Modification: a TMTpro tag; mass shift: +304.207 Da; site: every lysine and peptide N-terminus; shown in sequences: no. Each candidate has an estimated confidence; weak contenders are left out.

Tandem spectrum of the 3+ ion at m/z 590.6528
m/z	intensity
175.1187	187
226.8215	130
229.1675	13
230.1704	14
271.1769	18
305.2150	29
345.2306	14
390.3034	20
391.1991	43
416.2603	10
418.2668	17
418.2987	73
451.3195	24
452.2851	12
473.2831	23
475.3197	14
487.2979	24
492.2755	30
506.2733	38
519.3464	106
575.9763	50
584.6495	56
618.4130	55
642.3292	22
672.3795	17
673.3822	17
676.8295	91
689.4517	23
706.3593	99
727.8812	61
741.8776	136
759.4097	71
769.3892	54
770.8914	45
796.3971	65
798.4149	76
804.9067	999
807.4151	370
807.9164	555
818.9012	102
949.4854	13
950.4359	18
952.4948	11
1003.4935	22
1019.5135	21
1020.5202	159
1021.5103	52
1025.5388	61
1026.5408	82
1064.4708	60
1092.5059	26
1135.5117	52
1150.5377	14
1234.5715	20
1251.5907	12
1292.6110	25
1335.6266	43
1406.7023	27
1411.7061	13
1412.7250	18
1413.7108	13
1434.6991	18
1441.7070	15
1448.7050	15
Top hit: ITVAGGGESGQAGAIR plus a sodium ion in place of a proton (+21.982 Da), site not determined
Probability correct: 90%
Organism: Bdellovibrio bacteriovorus
Explained peaks: 175.1187 [y1], 271.1769 [y2-NH3], 305.2150 [cleaved tag], 390.3034 [a1], 416.2603 [y4], 418.2987 [b1], 487.2979 [y5], 519.3464 [b2], 584.6495 [parent-H2O+++], 618.4130 [b3], 672.3795 [y7], 676.8295 [y15++], 689.4517 [b4], 759.4097 [y8], 950.4359 [y10-NH3], 1064.4708 [y12-NH3], 1135.5117 [y13-NH3], 1234.5715 [y14-NH3], 1251.5907 [y14], 1335.6266 [y15-NH3], 1411.7061 [b13]

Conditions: Peptides were generated by digestion with trypsin. The instrument in this experiment was Orbitrap Fusion Lumos.